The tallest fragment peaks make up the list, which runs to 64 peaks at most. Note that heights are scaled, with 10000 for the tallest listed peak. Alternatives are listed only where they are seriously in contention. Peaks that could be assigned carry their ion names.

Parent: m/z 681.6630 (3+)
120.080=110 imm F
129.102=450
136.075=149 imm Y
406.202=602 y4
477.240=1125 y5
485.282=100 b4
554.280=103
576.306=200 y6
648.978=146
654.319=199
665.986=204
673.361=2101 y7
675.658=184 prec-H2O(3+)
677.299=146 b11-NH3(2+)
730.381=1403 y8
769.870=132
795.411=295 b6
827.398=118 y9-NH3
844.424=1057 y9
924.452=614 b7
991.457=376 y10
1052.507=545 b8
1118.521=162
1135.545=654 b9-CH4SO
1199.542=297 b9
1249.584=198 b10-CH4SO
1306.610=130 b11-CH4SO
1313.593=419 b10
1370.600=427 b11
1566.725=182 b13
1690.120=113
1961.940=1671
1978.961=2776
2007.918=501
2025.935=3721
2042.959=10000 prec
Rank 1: AERKFYEQM(+15.99)NGPVAGSSR
Probability: 99%
Bond coverage: 10 of 17
Source protein: Elongation factor 1-delta (EEF1D, A5D989)
Location: 21-38
Organism: Bos taurus

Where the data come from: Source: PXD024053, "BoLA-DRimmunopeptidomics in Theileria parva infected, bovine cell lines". The specimen is from Bos taurus. Immunopeptidomics of Theileria parva-infected bovine lymphocyte cell lines with defined BoLA genotypes, to identify parasite peptides presented by BoLA-I and BoLA-DR as candidate T-cell antigens. These runs hold BoLA-DR (ILA-21) eluted peptides from individual cell lines, split into pooled odd and even HPLC fractions. Digestion enzyme: none used.